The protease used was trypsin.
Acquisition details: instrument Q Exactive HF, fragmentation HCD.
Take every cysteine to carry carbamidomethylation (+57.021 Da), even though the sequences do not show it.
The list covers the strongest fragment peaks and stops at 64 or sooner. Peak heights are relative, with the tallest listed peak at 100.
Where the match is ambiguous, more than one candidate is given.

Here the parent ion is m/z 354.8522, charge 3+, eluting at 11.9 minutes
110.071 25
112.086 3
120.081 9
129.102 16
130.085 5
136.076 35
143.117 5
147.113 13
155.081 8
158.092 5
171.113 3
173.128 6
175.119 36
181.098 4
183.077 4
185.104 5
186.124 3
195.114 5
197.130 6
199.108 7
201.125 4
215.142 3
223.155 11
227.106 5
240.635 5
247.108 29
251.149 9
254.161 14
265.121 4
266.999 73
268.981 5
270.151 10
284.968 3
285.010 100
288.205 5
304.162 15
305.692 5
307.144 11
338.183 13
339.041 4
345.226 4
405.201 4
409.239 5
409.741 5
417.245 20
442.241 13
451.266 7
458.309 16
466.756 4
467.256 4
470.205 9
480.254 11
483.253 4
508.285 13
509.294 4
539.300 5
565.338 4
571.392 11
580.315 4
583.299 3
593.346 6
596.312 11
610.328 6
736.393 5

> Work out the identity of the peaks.
112.086 -> imm(R-NH3) | 129.102 -> y1-H2O | 130.085 -> y1-NH3 | 136.076 -> imm(Y) | 147.113 -> y1 | 240.635 -> b4²⁺ | 254.161 -> b2 | 307.144 -> y2 | 405.201 -> y6²⁺ | 470.205 -> y3 | 480.254 -> b4 | 483.253 -> y7²⁺ | 583.299 -> y4 | 593.346 -> b5

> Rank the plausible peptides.
PRPELYCK, 99%

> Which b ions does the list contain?
b2, b4 and b5.

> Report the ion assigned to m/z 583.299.
It is y4 at m/z 583.299: the last 4 residues (LYCK), charge 1+.

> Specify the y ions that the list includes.
y1, y2, y3, y4, y6 and y7.

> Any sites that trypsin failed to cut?
No, none.